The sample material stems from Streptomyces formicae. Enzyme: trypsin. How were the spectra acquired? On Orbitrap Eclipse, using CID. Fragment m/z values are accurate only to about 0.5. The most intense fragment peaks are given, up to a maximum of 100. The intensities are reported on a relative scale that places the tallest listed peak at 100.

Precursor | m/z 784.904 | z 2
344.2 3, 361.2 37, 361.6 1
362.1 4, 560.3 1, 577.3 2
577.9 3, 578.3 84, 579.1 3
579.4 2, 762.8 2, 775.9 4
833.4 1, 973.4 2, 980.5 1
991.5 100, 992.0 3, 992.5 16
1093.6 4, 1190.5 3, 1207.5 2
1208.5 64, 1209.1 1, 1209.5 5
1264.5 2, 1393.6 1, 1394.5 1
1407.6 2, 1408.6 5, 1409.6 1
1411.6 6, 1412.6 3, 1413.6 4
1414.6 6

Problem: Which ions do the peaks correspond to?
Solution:
mz,ion
361.2,y2
991.5,y8
578.3,b3
833.4,b6
980.5,b7
1093.6,b8
1208.5,b9
344.2,y2-NH3
560.3,b3-H2O
775.9,prec-H2O^2
579.1,b3 13C

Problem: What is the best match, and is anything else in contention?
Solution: (+304.21)-GTDPGTFIDWR
P(correct): 99%
Competing matches: none close

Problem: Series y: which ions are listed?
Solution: y2 and y8.